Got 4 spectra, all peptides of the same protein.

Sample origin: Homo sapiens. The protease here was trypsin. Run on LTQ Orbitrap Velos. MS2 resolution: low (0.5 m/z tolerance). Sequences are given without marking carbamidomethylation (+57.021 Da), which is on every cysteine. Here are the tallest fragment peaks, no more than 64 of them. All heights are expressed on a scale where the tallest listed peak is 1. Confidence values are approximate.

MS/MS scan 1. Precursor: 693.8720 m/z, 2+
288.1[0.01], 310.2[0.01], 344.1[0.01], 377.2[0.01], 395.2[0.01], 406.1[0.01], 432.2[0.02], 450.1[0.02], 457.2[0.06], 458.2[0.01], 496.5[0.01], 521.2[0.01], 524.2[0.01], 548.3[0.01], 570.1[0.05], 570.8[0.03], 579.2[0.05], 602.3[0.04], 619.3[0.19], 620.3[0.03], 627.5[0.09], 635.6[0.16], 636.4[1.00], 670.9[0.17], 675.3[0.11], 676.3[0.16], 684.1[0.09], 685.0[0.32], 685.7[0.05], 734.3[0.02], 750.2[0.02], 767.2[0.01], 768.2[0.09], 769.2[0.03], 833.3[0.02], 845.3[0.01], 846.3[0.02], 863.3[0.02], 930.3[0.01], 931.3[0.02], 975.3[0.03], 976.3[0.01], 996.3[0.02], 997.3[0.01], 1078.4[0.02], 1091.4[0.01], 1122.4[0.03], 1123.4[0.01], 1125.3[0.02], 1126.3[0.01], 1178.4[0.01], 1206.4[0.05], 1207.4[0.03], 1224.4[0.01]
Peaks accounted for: 344.1 [y2] | 457.2 [y3] | 619.3 [y4] | 734.3 [y5] | 432.2 [y6 2+] | 570.1 [y8 2+] | 636.4 [y9 2+] | 768.2 [b6] | 930.3 [b7] | 1206.4 [b9] | 602.3 [y4-NH3] | 975.3 [y7-NH3] | 1122.4 [y8-NH3] | 627.5 [y9-H2O 2+] | 685.0 [parent-H2O 2+] | 458.2 [y3 M+1] | 620.3 [y4 M+1] | 769.2 [b6 M+1] | 976.3 [y7-NH3 M+1] | 1123.4 [y8-NH3 M+1] | 1207.4 [b9 M+1]
Candidates:
  DK[+4.0251]FEEDR[+6.0201]IYR[+6.0201] (firm)

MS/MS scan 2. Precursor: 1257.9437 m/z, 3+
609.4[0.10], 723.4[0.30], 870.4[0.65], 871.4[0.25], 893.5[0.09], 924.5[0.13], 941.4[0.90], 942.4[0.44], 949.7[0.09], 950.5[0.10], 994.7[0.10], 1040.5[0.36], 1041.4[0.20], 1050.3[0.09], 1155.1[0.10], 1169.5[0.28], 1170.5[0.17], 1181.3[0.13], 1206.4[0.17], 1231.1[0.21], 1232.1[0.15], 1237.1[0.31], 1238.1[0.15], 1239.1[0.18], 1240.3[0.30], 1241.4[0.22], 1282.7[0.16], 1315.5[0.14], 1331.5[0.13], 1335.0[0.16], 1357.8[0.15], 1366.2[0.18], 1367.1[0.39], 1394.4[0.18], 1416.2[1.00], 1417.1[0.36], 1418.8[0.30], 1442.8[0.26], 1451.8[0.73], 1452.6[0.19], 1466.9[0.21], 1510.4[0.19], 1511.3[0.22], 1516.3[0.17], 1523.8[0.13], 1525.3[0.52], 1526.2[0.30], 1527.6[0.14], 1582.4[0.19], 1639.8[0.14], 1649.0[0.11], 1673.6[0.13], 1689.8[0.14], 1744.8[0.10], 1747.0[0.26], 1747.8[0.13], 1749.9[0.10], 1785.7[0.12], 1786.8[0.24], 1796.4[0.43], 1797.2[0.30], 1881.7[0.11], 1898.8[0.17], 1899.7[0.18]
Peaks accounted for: 723.4 [y6] | 870.4 [y7] | 941.4 [y8] | 1040.5 [y9] | 1169.5 [y10] | 1282.7 [y11] | 1673.6 [y14] | 1744.8 [y15] | 1466.9 [y25 2+] | 893.5 [b15 2+] | 1898.8 [b16] | 1181.3 [b20 2+] | 1367.1 [b23 2+] | 1416.2 [b24 2+] | 1451.8 [b25 2+] | 1525.3 [b26 2+] | 1582.4 [b27 2+] | 1689.8 [b29 2+] | 1747.0 [b30 2+] | 1796.4 [b31 2+] | 924.5 [y8-NH3] | 1357.8 [b23-H2O 2+] | 1442.8 [b25-H2O 2+] | 1516.3 [b26-H2O 2+] | 1050.3 [b18 2+ or y18 2+] | 871.4 [y7 M+1] | 942.4 [y8 M+1] | 1041.4 [y9 M+1] | 1170.5 [y10 M+1] | 1899.7 [b16 M+1]
Candidates:
  EASFEYLQNEGER[+6.0201]LLLEAM[+15.9949]DELEVAFNNTNVR[+6.0201] (firm)

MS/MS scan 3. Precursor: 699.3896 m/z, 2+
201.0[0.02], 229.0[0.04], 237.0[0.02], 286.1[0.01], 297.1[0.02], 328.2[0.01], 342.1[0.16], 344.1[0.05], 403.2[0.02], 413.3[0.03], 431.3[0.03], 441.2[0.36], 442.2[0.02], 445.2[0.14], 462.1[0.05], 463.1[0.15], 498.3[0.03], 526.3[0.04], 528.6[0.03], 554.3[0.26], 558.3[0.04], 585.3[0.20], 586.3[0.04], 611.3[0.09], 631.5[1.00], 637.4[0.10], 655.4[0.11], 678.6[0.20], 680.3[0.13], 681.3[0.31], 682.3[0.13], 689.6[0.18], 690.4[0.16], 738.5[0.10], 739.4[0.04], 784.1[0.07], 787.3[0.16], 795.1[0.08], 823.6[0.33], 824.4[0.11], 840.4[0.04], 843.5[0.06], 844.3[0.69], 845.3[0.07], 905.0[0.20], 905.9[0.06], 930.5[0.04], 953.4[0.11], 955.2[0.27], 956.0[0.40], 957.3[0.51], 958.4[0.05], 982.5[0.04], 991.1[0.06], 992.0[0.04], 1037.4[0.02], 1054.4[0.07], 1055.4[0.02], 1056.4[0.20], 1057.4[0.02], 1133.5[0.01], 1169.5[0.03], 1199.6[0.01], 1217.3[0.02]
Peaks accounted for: 344.1 [y2] | 445.2 [y3] | 558.3 [y4] | 787.3 [y6] | 844.3 [y7] | 957.3 [y8] | 1056.4 [y9] | 1169.5 [y10] | 585.3 [y10 2+] | 229.0 [b2] | 342.1 [b3] | 441.2 [b4] | 554.3 [b5] | 611.3 [b6] | 840.4 [b8] | 953.4 [b9] | 1054.4 [b10] | 1037.4 [b10-NH3] | 1199.6 [b11-H2O] | 201.0 [a2] | 413.3 [a4] | 526.3 [a5] | 442.2 [b4 M+1] | 845.3 [y7 M+1] | 958.4 [y8 M+1] | 1055.4 [b10 M+1] | 1057.4 [y9 M+1]
Candidates:
  DIIVIGNDITYR[+6.0201] (firm)

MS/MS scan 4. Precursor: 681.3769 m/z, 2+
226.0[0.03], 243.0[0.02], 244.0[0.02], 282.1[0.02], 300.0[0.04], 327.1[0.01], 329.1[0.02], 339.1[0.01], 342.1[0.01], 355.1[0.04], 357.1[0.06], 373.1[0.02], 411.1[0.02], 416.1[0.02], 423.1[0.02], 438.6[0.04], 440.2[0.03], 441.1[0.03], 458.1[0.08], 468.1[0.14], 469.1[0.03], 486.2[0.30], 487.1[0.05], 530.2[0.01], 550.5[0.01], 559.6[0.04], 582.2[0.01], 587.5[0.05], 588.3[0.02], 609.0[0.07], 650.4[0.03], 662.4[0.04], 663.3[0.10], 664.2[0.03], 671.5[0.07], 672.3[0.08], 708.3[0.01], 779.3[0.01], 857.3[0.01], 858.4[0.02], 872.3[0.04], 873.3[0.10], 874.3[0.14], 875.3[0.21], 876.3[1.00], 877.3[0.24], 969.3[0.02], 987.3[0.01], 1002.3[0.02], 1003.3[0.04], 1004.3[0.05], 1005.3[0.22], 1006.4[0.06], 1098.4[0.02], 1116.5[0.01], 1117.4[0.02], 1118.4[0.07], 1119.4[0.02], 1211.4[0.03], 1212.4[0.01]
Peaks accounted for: 650.4 [y6] | 876.3 [y8] | 438.6 [y8 2+] | 1005.3 [y9] | 1118.4 [y10] | 244.0 [b3] | 357.1 [b4] | 486.2 [b5] | 969.3 [b10] | 1098.4 [b11] | 1211.4 [b12] | 858.4 [y8-H2O] | 226.0 [b3-H2O] | 468.1 [b5-H2O] | 329.1 [a4] | 458.1 [a5] | 672.3 [parent-H2O 2+] | 487.1 [b5 M+1] | 877.3 [y8 M+1] | 1006.4 [y9 M+1] | 1119.4 [y10 M+1] | 1212.4 [b12 M+1]
Candidates:
  GSVLEPEGTVEIK[+4.0251] (firm)

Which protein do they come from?
Acetyl-CoA carboxylase 1 (ACACA, Q13085).